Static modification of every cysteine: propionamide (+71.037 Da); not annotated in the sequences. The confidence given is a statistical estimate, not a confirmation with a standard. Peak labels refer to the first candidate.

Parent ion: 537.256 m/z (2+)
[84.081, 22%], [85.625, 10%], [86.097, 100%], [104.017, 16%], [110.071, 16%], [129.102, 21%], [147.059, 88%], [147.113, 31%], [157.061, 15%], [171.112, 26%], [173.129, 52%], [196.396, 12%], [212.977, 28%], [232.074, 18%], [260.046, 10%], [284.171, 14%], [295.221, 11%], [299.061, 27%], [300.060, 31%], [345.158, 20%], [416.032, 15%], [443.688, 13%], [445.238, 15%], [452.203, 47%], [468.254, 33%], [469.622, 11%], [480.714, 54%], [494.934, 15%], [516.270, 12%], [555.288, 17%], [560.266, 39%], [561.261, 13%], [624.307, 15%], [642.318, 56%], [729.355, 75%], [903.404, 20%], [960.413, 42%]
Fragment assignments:
- imm L/I, 86.10
- y7, 729.36
- y6, 642.32
- y9(2+), 480.71
- y8(2+), 452.20
- y9, 960.41
- y4, 468.25
- y1, 147.11
- b2, 171.11
- imm K-NH3, 84.08
- y1-H2O, 129.10
- b3, 345.16
- y8, 903.40
- GC internal, 232.07
- y5, 555.29
- imm H, 110.07
- y6-H2O, 624.31
- y2, 284.17
- y8-NH3(2+), 443.69
Candidate: LGCSSSPSHK - 0.99
Chemical formula: C43H72N14O16S | Monoisotopic mass: 1072.4971 Da | Backbone bonds with an ion: 8 of 9 | Protein: Citramalyl-CoA lyase, mitochondrial (CLYBL, A6QL68) | Position in protein: 33-42 | Precursor neutral mass: 1072.497 Da | Residues the ladder does not order: P7-S8

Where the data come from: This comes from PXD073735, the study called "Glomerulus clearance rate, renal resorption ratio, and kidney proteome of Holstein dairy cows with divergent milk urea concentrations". Sample source (organism): Bos taurus. Sample conditions: strain: German Holstein; material: kidney cortex and medulla; medium: total mixed ration, 15% crude protein. Cleavage enzyme: trypsin. Which instrument? Q Exactive HF.